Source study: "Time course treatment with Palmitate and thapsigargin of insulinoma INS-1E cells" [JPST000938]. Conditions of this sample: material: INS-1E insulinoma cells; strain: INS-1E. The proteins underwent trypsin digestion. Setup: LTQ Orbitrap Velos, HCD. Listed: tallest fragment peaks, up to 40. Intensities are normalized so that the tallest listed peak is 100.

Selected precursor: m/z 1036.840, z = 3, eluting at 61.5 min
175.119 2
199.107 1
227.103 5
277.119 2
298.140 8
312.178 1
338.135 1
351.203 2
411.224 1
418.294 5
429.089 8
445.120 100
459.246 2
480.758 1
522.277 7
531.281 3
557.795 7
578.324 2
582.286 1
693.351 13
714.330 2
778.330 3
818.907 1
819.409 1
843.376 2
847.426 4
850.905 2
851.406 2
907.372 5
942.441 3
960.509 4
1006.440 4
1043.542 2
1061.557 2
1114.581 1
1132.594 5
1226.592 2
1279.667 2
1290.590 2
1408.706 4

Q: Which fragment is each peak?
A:
- y1, 175.119
- y2, 312.178
- y3, 459.246
- y6, 778.330
- y7, 907.372
- y8, 1006.440
- y11, 1290.590
- y15^2, 850.905
- b1, 418.294
- b2, 578.324
- b3, 693.351
- b5, 847.426
- b6, 960.509
- b7, 1061.557
- b8, 1132.594
- b9, 1279.667
- b10, 1408.706
- y6-64, 714.330
- y7-64, 843.376
- y8-64, 942.441
- y11-64, 1226.592
- y15-64^2, 818.907
- b7-18, 1043.542
- b8-18, 1114.581
- internal PEA, 298.140
- internal PEAL, 411.224
- internal PEALGN, 582.286
- y15-64^2+i, 819.409
- y15^2+i, 851.406

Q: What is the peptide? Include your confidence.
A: [iTRAQ8plex]-IC[Carbamidomethyl]DPGLTAFEPEALGNLVEGM[Oxidation]DFHR
Probability correct: 99%